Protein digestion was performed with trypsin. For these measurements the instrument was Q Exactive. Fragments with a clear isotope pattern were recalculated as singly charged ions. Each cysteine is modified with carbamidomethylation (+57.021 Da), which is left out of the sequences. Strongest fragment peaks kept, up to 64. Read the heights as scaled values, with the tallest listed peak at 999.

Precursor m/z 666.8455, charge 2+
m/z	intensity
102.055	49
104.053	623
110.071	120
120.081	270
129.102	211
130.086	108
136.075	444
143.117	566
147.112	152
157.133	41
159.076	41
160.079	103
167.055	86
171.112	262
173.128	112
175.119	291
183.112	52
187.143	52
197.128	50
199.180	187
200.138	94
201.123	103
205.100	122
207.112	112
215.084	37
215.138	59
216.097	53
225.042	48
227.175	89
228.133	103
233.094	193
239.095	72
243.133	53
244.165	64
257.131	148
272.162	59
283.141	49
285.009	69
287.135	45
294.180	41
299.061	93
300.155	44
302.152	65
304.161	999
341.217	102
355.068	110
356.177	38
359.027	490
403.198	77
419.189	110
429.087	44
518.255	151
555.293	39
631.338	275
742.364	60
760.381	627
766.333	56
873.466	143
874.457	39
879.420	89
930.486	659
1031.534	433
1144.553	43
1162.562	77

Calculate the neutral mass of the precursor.
The calculation (m/z − 1.00728) × 2 returns 1331.676 Da.

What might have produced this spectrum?
GLMTGIEIVDER
Certainty: 99%

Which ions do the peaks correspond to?
  102.055 E immonium
  104.053 M immonium
  143.117 a2
  159.076 int TG
  171.112 b2
  175.119 y1
  205.100 int MT-CO
  215.084 int MT-H2O
  215.138 int IE-CO
  233.094 int MT
  243.133 int IE
  272.162 int TGI
  287.135 y2-NH3
  300.155 int GIE
  302.152 b3
  304.161 y2
  403.198 b4
  419.189 y3
  518.255 y4
  555.293 b6-H2O
  631.338 y5
  742.364 y6-H2O
  760.381 y6
  873.466 y7
  930.486 y8
  1031.534 y9
  1144.553 y10-H2O

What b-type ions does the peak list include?
b2, b3 and b4.

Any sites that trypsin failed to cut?
No, none.

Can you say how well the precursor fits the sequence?
The calculated m/z equals 666.8450; accordingly, the error equals +0.7 ppm.